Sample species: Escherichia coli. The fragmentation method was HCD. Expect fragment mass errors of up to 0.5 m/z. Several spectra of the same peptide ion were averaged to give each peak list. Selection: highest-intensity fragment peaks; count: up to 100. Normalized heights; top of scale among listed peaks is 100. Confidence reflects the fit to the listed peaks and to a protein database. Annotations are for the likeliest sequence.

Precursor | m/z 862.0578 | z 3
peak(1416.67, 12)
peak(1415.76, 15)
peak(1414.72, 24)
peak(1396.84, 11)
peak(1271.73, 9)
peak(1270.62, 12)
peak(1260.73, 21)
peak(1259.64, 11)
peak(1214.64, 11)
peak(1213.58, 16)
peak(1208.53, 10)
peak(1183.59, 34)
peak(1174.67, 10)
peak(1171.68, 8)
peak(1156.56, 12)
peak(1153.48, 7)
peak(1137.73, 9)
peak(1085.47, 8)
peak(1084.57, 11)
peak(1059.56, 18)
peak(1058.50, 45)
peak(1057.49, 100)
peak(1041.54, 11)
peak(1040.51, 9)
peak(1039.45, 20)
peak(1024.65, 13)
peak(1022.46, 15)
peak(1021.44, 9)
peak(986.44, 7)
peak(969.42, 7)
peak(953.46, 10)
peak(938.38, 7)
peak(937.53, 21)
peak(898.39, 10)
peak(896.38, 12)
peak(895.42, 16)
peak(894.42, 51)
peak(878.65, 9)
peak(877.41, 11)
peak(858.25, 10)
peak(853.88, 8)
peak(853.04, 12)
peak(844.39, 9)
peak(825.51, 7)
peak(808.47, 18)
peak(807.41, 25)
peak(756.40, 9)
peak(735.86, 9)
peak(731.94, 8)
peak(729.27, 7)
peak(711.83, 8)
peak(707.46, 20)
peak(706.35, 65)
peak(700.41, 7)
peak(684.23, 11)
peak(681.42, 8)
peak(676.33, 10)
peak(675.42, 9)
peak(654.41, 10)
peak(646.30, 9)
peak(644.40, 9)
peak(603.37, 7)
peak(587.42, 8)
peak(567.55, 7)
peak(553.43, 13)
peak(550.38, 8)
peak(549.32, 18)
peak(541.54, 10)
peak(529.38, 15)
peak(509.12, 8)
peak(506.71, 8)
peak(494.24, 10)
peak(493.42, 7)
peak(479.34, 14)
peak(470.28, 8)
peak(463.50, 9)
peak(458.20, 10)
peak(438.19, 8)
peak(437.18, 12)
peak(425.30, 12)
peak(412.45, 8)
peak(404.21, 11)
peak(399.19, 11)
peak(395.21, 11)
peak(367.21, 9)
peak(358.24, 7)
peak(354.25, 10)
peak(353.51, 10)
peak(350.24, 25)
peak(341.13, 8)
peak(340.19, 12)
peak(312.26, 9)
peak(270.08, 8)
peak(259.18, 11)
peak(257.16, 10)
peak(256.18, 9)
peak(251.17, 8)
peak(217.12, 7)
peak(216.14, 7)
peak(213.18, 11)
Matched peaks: b_3 216.14 | y_7^2+ 404.21 | y_3 437.18 | y_9^2+ or b_11^2+ 529.38 | y_6 706.35 | y_6 M+1 707.46 | y_7 807.41 | y_8-NH3 877.41 | y_8 894.42 | y_8 M+1 895.42 | b_9-NH3 898.39 | b_10-NH3 969.42 | b_10 986.44 | y_9-H2O or b_11-H2O 1039.45 | y_9 or b_11 1057.49 | b_12-NH3 1153.48 | y_10 1156.56 | y_11 1213.58 | y_11 M+1 1214.64 | y_12 1270.62 | y_12 M+1 1271.73 | y_14 1414.72 | y_14 M+1 1415.76
First choice: GASPC[+57.0215]NNTLAAIGSGGVYSTPGDMMR
Conf.: 0.99
Modified residues: carbamidomethylation on C5 | Monoisotopic mass: 2583.1516 Da | Intensity explained: 36% | Backbone bonds with an ion: 10 of 25